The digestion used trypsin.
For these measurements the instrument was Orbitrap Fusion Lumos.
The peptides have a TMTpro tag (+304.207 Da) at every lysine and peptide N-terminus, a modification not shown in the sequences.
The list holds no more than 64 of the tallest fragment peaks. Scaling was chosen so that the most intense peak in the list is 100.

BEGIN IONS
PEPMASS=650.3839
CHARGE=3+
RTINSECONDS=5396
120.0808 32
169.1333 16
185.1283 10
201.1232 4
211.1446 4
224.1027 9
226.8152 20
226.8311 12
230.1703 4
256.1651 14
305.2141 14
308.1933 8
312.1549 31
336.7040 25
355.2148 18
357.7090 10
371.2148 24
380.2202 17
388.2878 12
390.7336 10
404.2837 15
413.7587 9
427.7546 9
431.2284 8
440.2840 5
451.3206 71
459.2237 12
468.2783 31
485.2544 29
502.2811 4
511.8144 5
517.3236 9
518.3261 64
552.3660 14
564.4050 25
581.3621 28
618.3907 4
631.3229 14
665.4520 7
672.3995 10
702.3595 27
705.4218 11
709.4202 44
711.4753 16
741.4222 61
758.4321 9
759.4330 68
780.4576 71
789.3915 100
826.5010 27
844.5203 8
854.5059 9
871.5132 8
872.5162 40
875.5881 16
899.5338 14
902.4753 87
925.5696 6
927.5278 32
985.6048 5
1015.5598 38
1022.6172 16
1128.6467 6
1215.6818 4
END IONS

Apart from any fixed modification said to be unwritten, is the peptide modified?
None.

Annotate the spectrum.
imm. F 120.0808, intact tag 305.2141, int(PVD) 312.1549, y4²⁺ 413.7587, a1 440.2840, y1 451.3206, int(FPVD) 459.2237, b1 468.2783, y6²⁺ 511.8144, y2 564.4050, b2 581.3621, b3 709.4202, y3 711.4753, b4 780.4576, y4 826.5010, a5 899.5338, y5 925.5696, b5 927.5278, y6 1022.6172

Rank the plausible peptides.
YLQAFPVDFIK (99%)
Probably co-isolated: VNPGSIILSAEMM(+15.99)LR/3 at m/z 651.03, with b2 518.3261, b4 672.3995, b5 759.4330, b6 872.5162, b7 985.6048